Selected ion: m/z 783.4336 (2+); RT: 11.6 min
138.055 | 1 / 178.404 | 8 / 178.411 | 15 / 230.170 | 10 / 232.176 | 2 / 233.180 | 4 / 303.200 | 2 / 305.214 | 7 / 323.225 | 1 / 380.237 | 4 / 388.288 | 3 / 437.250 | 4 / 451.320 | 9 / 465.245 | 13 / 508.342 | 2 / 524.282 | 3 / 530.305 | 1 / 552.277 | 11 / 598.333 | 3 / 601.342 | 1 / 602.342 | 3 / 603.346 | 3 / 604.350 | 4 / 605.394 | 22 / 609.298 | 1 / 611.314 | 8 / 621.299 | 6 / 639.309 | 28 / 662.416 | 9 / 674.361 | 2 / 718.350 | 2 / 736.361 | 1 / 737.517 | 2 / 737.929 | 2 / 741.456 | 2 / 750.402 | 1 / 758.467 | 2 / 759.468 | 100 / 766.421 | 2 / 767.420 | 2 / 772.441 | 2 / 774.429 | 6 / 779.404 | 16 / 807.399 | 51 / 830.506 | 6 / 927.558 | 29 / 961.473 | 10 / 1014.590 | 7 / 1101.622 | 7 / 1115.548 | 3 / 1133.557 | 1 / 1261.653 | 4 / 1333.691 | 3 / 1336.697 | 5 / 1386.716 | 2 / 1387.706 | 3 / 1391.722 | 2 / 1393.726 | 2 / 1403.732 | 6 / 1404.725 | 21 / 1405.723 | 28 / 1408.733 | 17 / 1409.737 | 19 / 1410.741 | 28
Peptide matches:
* [+304.2071]-C[+57.0215]SSPAPGPGK[+304.2071] 0.99
Mods: a TMTpro tag on the N-terminus, carbamidomethylation on C1 and a TMTpro tag on K10
Chemical formula: C55[13C]14H114N14[15N]4O20S
From protein: Actin-histidine N-methyltransferase (SETD3, Q86TU7)
Observed mass: 1564.853 Da
Order not fixed by the main ion series: none
Ions assigned:
138.055 | 1 [unknown] / 178.404 | 8 [unknown] / 178.411 | 15 [unknown] / 230.170 | 10 [unknown] / 232.176 | 2 [unknown] / 233.180 | 4 [unknown] / 303.200 | 2 [unknown] / 305.214 | 7 [whole tag] / 323.225 | 1 [unknown] / 380.237 | 4 [y5²⁺] / 388.288 | 3 [unknown] / 437.250 | 4 [a1] / 451.320 | 9 [y1] / 465.245 | 13 [b1] / 508.342 | 2 [y2] / 524.282 | 3 [a2] / 530.305 | 1 [unknown] / 552.277 | 11 [b2] / 598.333 | 3 [unknown] / 601.342 | 1 [unknown] / 602.342 | 3 [unknown] / 603.346 | 3 [unknown] / 604.350 | 4 [unknown] / 605.394 | 22 [y3] / 609.298 | 1 [unknown] / 611.314 | 8 [a3] / 621.299 | 6 [b3-H2O] / 639.309 | 28 [b3] / 662.416 | 9 [y4] / 674.361 | 2 [unknown] / 718.350 | 2 [b4-H2O] / 736.361 | 1 [b4] / 737.517 | 2 [unknown] / 737.929 | 2 [unknown] / 741.456 | 2 [unknown] / 750.402 | 1 [unknown] / 758.467 | 2 [unknown] / 759.468 | 100 [y5] / 766.421 | 2 [unknown] / 767.420 | 2 [unknown] / 772.441 | 2 [unknown] / 774.429 | 6 [precursor-H2O²⁺] / 779.404 | 16 [a5] / 807.399 | 51 [b5] / 830.506 | 6 [y6] / 927.558 | 29 [y7] / 961.473 | 10 [b7] / 1014.590 | 7 [y8] / 1101.622 | 7 [y9] / 1115.548 | 3 [b9] / 1133.557 | 1 [unknown] / 1261.653 | 4 [unknown] / 1333.691 | 3 [unknown] / 1336.697 | 5 [unknown] / 1386.716 | 2 [unknown] / 1387.706 | 3 [unknown] / 1391.722 | 2 [unknown] / 1393.726 | 2 [unknown] / 1403.732 | 6 [unknown] / 1404.725 | 21 [unknown] / 1405.723 | 28 [unknown] / 1408.733 | 17 [unknown] / 1409.737 | 19 [unknown] / 1410.741 | 28 [unknown]

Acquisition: The sample is from Homo sapiens. Conditions of this sample: strain: HCT116; material: cell lysate; extract: soluble fraction after 48-58 °C heat gradient; multiplexed treatments: water control, O-acetyl-ADP-ribose, ADP-ribose, nicotinamide, NAD, AMP (1 mM each). Protease for the digest: trypsin. Run on Orbitrap Fusion Lumos, fragmented with HCD.